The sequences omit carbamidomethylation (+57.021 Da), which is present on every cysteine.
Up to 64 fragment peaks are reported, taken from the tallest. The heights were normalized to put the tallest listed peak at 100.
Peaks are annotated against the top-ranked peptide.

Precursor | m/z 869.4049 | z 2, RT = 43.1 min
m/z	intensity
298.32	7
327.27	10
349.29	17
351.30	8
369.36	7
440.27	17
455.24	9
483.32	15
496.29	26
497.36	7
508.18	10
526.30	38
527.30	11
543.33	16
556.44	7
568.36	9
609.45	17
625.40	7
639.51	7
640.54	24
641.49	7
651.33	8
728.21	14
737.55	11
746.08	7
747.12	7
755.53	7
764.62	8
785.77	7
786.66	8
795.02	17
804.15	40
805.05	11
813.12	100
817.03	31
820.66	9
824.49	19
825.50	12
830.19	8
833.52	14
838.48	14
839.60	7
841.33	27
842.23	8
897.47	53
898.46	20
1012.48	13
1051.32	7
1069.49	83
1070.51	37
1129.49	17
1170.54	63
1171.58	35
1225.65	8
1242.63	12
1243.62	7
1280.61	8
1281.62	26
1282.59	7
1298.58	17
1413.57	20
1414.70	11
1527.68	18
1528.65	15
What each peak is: 349.29: y3 +TTK; 496.29: y4 +F; 609.45: y5 +L; 737.55: y6 +Q; 897.47: y7 +C; 1012.48: y8 +D; 1069.49: y9 +G; 1170.54: y10 +T; 1298.58: y11 +Q; 1413.57: y12 +D; 1527.68: y13 +N; 764.62: y13^2; 813.12: y14^2 +P; 440.27: b4; 568.36: b5 +Q; 841.33: b8 +TGD; 1129.49: b10 +CQ; 1242.63: b11 +L; 526.30: y9-18^2; 1280.61: y11-18; 1281.62: y11-17; 755.53: y13-18^2; 651.33: b6-18; 497.36: y4 13C; 842.23: b8 13C; 898.46: y7 13C; 1070.51: y9 13C; 1171.58: y10 13C; 1243.62: b11 13C; 1282.59: y11-17 13C; 1414.70: y12 13C; 1528.65: y13 13C
Leading candidate: LPNDQTGDCQLFTTK, almost certain
Modifications: only the fixed ones; Precursor mass error: -5.0 ppm; Matched intensity: 66%; Backbone bonds with an ion: 12 of 14; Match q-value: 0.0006; Taxon: Pseudomonas putida; Measured neutral mass: 1736.795 Da; Order taken from the database: T13-K15

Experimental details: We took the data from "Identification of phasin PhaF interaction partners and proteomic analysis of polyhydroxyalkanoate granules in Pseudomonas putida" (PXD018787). Biological source: Pseudomonas putida KT2440. The sample: strain: KT2440; material: PHA granules; medium: M63 nitrogen-limited minimal medium with 15 mM sodium octanoate; time: 24 hours; extract: sucrose gradient granule isolation. The digestion used trypsin. Run on LTQ Orbitrap Velos, fragmented with CID. MS2 resolution: low (0.5 m/z tolerance).